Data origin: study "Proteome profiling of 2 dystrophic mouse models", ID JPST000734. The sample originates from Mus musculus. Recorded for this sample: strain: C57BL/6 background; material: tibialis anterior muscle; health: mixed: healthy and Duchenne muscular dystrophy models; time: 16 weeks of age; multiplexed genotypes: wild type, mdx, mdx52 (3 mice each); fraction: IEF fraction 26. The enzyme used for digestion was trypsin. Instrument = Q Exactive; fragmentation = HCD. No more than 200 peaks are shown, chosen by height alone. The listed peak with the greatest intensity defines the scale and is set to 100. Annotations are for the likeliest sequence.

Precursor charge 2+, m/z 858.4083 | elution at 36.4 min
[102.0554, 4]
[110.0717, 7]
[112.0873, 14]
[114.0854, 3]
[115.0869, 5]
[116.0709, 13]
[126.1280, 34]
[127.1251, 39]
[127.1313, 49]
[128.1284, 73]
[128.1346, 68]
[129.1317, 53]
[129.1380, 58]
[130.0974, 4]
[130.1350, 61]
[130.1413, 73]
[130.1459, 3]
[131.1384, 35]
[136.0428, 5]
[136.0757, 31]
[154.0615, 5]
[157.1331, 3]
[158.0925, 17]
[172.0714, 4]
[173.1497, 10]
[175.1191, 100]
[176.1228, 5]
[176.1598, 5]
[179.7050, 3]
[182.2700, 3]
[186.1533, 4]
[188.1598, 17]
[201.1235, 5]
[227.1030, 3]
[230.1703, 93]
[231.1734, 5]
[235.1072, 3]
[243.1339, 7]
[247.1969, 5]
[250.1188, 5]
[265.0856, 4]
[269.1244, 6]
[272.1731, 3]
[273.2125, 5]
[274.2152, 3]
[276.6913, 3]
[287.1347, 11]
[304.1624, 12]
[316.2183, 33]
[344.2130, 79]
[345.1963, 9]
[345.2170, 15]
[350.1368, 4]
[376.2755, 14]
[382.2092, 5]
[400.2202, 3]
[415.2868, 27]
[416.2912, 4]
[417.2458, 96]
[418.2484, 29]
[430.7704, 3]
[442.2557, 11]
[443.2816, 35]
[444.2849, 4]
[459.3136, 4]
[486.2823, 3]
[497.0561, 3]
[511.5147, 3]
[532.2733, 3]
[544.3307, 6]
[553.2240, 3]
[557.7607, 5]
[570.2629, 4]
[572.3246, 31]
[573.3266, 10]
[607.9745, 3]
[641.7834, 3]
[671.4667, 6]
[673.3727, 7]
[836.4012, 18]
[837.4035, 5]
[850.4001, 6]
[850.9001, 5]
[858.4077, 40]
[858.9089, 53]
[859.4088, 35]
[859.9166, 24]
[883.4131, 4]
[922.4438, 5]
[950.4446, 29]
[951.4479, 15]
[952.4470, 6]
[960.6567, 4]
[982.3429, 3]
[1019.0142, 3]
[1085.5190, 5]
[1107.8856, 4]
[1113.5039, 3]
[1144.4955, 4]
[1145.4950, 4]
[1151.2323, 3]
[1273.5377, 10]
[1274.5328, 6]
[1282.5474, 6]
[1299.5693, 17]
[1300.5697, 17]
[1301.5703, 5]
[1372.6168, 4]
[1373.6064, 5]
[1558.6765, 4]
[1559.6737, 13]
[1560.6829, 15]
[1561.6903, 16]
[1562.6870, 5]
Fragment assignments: y1+ (175.1191) | y2+ (304.1624) | y3+ (417.2458) | y4+ (532.2733) | y9+ (1144.4955) | y10+ (1273.5377) | y11+ (1372.6168) | b1+ (344.2130) | b2+ (443.2816) | b3+ (572.3246) | b4+ (673.3727) | b5+ (836.4012) | b6+ (950.4446) | b7+ (1113.5039) | b9+ (1299.5693) | y1-NH3+ (158.0925) | y2-NH3+ (287.1347) | y3-NH3+ (400.2202) | b9-NH3+ (1282.5474) | a1+ (316.2183) | a2+ (415.2868) | a3+ (544.3307) | a7+ (1085.5190) | prec++ (858.4077) | internal YA (235.1072) | internal IE (243.1339) | internal TM[Dioxidation] (265.0856) | internal YAD (350.1368) | E immonium (102.0554) | R-NH3 immonium (112.0873) | Y immonium (136.0757) | cleaved tag (230.1703) | reporter ion (126.1280) | reporter ion (127.1251) | reporter ion (127.1313) | reporter ion (128.1284) | reporter ion (128.1346) | reporter ion (129.1317) | reporter ion (129.1380) | reporter ion (130.1350) | reporter ion (130.1413) | reporter ion (130.1459) | reporter ion (131.1384) | y1+ M+1 (176.1228) | cleaved tag M+1 (231.1734) | b1+ M+1 (345.2170) | a2+ M+1 (416.2912) | y3+ M+1 (418.2484) | b2+ M+1 (444.2849) | b3+ M+1 (573.3266) | b5+ M+1 (837.4035) | prec++ M+1 (858.9089) | prec++ M+2 (859.4088) | prec++ M+3 (859.9166) | b6+ M+1 (951.4479) | b6+ M+2 (952.4470) | y9+ M+1 (1145.4950) | y10+ M+1 (1274.5328) | b9+ M+1 (1300.5697) | b9+ M+2 (1301.5703)
Ranking:
  [TMT6plex]-NVETM[Dioxidation]NYADIER	0.90
Chemical formula: C68[13C]4H115N18[15N]O27S; Monoisotopic mass: 1714.8035 Da; Explained intensity: 84%; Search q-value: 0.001; Protein: Dihydrolipoyllysine-residue succinyltransferase component of 2-oxoglutarate dehydrogenase complex, mitochondrial (Dlst, Q9D2G2); Location: 335-346; Protein's organism: Mus musculus; Observed mass: 1714.802 Da; Residues whose order the peaks leave open: none